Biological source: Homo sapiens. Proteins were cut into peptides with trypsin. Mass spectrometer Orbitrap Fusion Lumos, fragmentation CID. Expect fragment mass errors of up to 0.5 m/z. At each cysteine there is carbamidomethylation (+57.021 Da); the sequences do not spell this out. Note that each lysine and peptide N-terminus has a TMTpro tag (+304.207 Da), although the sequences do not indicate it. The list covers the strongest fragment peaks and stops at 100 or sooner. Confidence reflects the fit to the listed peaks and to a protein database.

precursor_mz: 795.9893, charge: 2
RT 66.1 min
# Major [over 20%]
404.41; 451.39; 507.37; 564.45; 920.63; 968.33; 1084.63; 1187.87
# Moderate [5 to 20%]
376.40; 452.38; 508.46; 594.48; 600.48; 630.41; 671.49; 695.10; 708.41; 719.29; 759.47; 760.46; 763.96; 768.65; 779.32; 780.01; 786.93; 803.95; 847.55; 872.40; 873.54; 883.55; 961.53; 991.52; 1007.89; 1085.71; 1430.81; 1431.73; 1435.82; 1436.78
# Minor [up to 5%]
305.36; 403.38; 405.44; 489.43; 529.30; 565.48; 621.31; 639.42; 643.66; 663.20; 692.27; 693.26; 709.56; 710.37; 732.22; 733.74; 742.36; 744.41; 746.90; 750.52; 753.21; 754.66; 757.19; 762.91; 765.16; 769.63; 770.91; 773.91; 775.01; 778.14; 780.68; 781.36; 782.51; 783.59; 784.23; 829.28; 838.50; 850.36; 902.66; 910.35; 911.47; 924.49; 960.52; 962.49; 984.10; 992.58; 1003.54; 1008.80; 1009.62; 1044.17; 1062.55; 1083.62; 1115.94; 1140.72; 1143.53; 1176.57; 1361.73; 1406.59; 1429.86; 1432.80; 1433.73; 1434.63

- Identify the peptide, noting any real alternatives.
  VPVAPDSIGK (prob. 0.99)

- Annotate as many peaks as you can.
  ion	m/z
a1+	376.40
b1+	404.41
b1+ 13C	405.44
y1+	451.39
y1+ 13C	452.38
y2+	508.46
y9++	594.48
b3+	600.48
b4+	671.49
y4+	708.41
y4+ 13C	709.56
b5-H2O+	750.52
b5+	768.65
b5+ 13C	769.63
precursor-H2O++	786.93
b6+	883.55
y6-H2O+	902.66
y6+	920.63
y7+	991.52
y7+ 13C	992.58
b8+	1083.62
b9+	1140.72
y9+	1187.87

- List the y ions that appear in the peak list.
  y1, y2, y4, y6, y7 and y9.

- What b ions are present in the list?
  b1, b3, b4, b5, b6, b8 and b9.

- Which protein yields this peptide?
  Peroxisomal membrane protein PEX13 (PEX13, Q92968), residues 387 to 396.

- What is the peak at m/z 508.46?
  Peak at m/z 508.46, assigned y2+: the last 2 residues (GK), charge 1+.